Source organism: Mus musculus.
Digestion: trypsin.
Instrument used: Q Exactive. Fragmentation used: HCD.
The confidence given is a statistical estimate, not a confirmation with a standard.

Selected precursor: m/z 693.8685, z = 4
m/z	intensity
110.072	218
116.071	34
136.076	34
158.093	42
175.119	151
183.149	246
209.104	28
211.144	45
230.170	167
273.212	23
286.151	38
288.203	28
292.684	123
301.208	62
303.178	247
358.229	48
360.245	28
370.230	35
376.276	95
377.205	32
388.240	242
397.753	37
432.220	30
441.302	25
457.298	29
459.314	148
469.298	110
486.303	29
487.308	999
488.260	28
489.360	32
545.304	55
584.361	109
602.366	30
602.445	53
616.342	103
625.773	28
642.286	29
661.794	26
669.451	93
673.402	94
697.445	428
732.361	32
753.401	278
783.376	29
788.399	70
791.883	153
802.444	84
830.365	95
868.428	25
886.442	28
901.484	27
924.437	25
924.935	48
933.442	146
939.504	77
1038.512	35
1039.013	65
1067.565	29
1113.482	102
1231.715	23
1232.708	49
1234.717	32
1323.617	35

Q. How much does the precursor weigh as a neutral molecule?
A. Result 2771.445 Da; calc: (m/z − 1.00728) × 4.

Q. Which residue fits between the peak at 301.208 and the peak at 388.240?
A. Gap of 87.032 observed, consistent with residue mass 87.032 for serine (S).

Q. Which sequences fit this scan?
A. (+229.16)-ASVPIPIPADSRDNELN(+0.98)HAIEQR
Est. probability: 98%

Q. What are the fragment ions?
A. 175.119 y(1), 303.178 y(2), 432.220 y(3), 545.304 y(4), 616.342 y(5), 753.401 y(6), 377.205 y(6)++, 868.428 y(7), 791.883 y(13)++, 933.442 y(16)++, 1038.512 y(18)++, 301.208 b(1), 388.240 b(2), 487.308 b(3), 584.361 b(4), 697.445 b(5), 158.093 y(1)-NH3, 286.151 y(2)-NH3, 783.376 y(13)-NH3++, 924.437 y(16)-H2O++, 924.935 y(16)-NH3++, 370.230 b(2)-H2O, 469.298 b(3)-H2O, 273.212 a(1), 360.245 a(2), 459.314 a(3), 669.451 a(5), 183.149 int(PI-CO), 209.104 int(HA), 211.144 int(PI), 642.286 int(PADSRD), 110.072 immonium H, 230.170 cleaved tag, 1039.013 y(18)++ isotope

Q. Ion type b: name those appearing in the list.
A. b1, b2, b3, b4 and b5.

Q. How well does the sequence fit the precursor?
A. Against the calculated m/z of 693.8674, the error is +1.6 ppm.

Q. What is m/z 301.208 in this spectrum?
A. m/z 301.208 corresponds to b(1), i.e. the first residue (A), charge 1+.

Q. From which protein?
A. Myopalladin (Mypn, Q5DTJ9), residues 207 to 229.